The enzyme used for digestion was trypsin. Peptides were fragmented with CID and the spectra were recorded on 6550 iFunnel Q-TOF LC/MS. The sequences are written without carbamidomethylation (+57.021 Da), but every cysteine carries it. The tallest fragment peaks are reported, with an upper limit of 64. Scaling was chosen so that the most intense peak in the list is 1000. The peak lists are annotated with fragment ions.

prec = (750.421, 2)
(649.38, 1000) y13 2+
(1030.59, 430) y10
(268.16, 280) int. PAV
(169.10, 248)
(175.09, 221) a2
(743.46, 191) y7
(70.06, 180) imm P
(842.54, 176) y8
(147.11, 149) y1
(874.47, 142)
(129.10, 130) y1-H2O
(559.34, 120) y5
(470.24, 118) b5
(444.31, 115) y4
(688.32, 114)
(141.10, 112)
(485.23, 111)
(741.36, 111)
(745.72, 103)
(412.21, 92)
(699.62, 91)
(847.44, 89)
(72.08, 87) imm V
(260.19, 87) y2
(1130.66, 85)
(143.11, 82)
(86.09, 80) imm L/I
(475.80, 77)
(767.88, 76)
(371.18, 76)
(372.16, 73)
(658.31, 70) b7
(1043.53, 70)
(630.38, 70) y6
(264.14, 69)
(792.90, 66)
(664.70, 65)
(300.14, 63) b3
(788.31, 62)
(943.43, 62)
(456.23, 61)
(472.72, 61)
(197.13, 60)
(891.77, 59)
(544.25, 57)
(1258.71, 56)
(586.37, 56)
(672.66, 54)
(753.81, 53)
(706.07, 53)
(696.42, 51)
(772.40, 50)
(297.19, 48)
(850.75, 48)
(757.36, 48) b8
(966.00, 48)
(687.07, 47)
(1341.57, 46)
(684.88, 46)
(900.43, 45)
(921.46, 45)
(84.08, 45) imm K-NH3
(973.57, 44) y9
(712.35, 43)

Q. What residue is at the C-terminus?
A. K = lysine.

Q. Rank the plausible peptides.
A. MAPAVGMVLADLALK
ID confidence: confident, 99%

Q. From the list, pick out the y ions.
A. y1, y2, y4, y5, y6, y7, y8, y9, y10 and y13.

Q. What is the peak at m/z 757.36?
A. m/z 757.36: b8, the first 8 residues (MAPAVGMV), charge 1+.

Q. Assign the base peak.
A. At m/z 649.38: y13 2+, corresponding to the last 13 residues (PAVGMVLADLALK), charge 2+.